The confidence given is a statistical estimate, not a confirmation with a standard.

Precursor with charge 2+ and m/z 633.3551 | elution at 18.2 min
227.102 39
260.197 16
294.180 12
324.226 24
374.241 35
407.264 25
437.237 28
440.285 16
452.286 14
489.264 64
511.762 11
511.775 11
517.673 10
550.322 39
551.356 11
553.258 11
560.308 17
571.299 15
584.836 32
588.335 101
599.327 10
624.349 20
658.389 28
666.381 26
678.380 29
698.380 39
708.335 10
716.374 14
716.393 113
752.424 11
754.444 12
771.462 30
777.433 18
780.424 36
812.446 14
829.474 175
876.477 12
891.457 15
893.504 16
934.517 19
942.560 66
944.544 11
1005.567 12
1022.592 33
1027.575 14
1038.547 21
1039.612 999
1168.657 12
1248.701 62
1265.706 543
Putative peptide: PEPLLQVDNLK
Confidence in the match: high, 99%
Alternative assignments: n/a
Modifications: none
Elemental formula: C57H96N14O18
Calculated mass: 1264.7027 Da
Precursor error: -5.6 ppm
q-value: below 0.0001
Neutral mass: 1264.696 Da
Stretches of unproven order: L10-K11
Labelled peaks: 227.102 = b2; 260.197 = y2; 324.226 = internal PLL; 374.241 = y3; 437.237 = b4; 452.286 = internal PLLQ; 489.264 = y4; 550.322 = b5; 551.356 = internal PLLQV; 584.836 = y10(2+); 588.335 = y5; 624.349 = parent-18(2+); 666.381 = internal PLLQVD; 678.380 = b6; 698.380 = y6-18; 716.393 = y6; 812.446 = y7-17; 829.474 = y7; 942.560 = y8; 1022.592 = y9-17; 1039.612 = y9; 1168.657 = y10; 1265.706 = parent

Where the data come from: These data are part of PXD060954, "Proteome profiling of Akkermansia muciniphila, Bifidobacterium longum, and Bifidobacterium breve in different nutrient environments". Species: Akkermansia muciniphila ATCC BAA-835. Recorded for this sample: strain: ATCC BAA-835; treatment: monoculture; medium: BHI base medium; material: cell pellet; time: 24 h. Enzyme used for proteolysis: trypsin. Data acquired on timsTOF Pro.